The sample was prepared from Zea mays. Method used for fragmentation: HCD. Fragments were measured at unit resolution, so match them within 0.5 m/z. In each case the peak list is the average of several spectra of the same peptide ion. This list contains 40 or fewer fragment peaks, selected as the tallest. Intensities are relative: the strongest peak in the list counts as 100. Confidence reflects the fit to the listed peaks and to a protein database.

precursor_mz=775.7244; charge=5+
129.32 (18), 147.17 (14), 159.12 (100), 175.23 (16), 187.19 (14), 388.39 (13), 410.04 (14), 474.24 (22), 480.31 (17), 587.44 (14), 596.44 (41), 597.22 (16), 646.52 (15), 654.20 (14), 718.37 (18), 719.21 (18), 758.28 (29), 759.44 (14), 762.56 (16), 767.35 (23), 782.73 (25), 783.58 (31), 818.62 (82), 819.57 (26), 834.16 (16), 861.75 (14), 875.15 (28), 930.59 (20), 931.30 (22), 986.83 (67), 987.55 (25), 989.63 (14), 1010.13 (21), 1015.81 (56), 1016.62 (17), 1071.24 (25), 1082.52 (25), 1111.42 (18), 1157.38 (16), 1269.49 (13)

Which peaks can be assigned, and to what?
y1 175.23, y3 388.39, y6 818.62, y6++ 410.04, y9++ 596.44, y10++ 654.20, y14++ 875.15, y16++ 989.63, y17++ 1071.24, y19++ 1157.38, y21++ 1269.49, y25+++ 986.83, y28+++ 1082.52, b2 187.19, a10 987.55, b7 or y11++ 718.37, y7-NH3 or y23+++ 930.59, y26+++ or b10 1015.81, imm(W) 159.12, y6 iso1 819.57

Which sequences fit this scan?
- SVNDQSSLSPAHDSHGDYNDIAEEDEDEWEDGRR (0.99)

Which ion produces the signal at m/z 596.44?
That peak, m/z 596.44, is y9++: the last 9 residues (EDEWEDGRR), charge 2+.

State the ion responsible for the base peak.
Assignment for m/z 159.12: imm(W), i.e. the immonium ion of tryptophan.

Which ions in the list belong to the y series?
y1, y3, y6, y9, y10, y14, y16, y17, y19, y21, y25 and y28.

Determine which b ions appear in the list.
b2.